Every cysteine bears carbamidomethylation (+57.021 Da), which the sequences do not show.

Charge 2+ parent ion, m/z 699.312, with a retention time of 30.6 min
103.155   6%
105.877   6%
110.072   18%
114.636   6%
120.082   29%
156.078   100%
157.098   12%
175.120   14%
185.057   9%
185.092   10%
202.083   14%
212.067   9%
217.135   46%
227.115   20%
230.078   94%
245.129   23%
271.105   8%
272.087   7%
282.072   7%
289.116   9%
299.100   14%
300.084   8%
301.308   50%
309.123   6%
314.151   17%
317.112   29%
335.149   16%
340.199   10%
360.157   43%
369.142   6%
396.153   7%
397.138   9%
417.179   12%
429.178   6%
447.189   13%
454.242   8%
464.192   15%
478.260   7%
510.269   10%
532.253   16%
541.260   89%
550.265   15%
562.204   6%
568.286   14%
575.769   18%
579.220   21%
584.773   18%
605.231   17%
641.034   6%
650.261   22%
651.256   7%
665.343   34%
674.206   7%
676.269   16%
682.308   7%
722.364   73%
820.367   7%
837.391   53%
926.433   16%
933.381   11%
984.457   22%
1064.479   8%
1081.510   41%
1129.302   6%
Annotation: {"y1+ +H": 156.078, "y2+ +A": 227.115, "y3+ +L": 340.199, "y4+ +N": 454.242, "y6+ +GG": 568.286, "y7+ +P": 665.343, "y8+ +G": 722.364, "y9+ +D": 837.391, "y10+ +F": 984.457, "y11+ +P": 1081.510, "y11++": 541.260, "y12++ +S": 584.773, "b2+ +DN": 230.078, "b3+ +S": 317.112, "b6+ +PFD": 676.269, "y9-NH3+": 820.367, "y11-NH3+": 1064.479, "y11-H2O++": 532.253, "y12-H2O++": 575.769, "b2-H2O+": 212.067, "b3-H2O+": 299.100, "b3-NH3+": 300.084, "b4-H2O+": 396.153, "b4-NH3+": 397.138, "a2+": 202.083, "a3+": 289.116, "internal SP-CO": 157.098, "internal SP": 185.092, "internal PF-CO": 217.135, "internal PF": 245.129, "internal PFD": 360.157, "internal PFDG": 417.179, "internal SPFD": 447.189, "internal PGGNLA": 510.269, "H immonium": 110.072, "F immonium": 120.082}
Candidate peptides:
  DNSPFDGPGGNLAH (99%)
Modified residues: none | Formula: C59H84N18O22 | Theoretical neutral mass: 1396.6008 Da | Matched intensity: 75% | Cleavages seen: 11 of 13 | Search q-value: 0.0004 | From protein: Interstitial collagenase (MMP1, P03956) | Protein's organism: Homo sapiens | Precursor neutral mass: 1396.609 Da | Cleavage: one end was not made by the enzyme | Order not fixed by the main ion series: D1-N2

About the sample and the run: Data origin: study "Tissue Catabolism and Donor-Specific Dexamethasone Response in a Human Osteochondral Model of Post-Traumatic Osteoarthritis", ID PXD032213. This sample is of Homo sapiens origin. The sample: material: explant culture medium; clinical group: normal (Collins grade 0-1); treatment: mechanical injury + TNF-alpha/IL-6/sIL-6R; dose: 60% strain impact; 25 ng/mL TNF-alpha + 50 ng/mL IL-6 + 250 ng/mL sIL-6R; time: pooled medium days 3-21; medium: low-glucose phenol red-free DMEM. Proteins were proteolysed with trypsin. Acquisition: HCD on Q Exactive HF-X.